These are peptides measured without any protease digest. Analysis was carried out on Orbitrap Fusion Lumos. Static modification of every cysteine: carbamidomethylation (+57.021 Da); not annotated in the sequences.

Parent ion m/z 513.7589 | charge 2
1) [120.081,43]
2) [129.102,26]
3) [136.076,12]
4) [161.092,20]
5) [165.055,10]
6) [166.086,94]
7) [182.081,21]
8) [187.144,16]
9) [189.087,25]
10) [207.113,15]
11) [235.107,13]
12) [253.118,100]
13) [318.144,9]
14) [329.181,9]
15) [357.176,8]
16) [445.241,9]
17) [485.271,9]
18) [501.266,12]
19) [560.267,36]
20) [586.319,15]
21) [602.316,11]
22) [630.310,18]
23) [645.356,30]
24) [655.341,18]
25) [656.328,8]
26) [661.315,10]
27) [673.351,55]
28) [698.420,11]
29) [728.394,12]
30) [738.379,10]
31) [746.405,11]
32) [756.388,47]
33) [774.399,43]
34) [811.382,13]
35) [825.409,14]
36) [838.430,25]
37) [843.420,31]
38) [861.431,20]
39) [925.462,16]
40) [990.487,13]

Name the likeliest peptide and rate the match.
TSKQDLTSF
How sure: 0.99

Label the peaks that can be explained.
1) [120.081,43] imm(F)
2) [129.102,26] ?
3) [136.076,12] ?
4) [161.092,20] a2
5) [165.055,10] ?
6) [166.086,94] y1
7) [182.081,21] ?
8) [187.144,16] ?
9) [189.087,25] b2
10) [207.113,15] ?
11) [235.107,13] y2-H2O
12) [253.118,100] y2
13) [318.144,9] ?
14) [329.181,9] ?
15) [357.176,8] internal QDL
16) [445.241,9] b4
17) [485.271,9] internal KQDL
18) [501.266,12] ?
19) [560.267,36] b5
20) [586.319,15] ?
21) [602.316,11] ?
22) [630.310,18] ?
23) [645.356,30] a6
24) [655.341,18] b6-H2O
25) [656.328,8] b6-NH3
26) [661.315,10] ?
27) [673.351,55] b6
28) [698.420,11] ?
29) [728.394,12] ?
30) [738.379,10] ?
31) [746.405,11] a7
32) [756.388,47] b7-H2O
33) [774.399,43] b7
34) [811.382,13] ?
35) [825.409,14] ?
36) [838.430,25] y7
37) [843.420,31] b8-H2O
38) [861.431,20] b8
39) [925.462,16] y8
40) [990.487,13] ?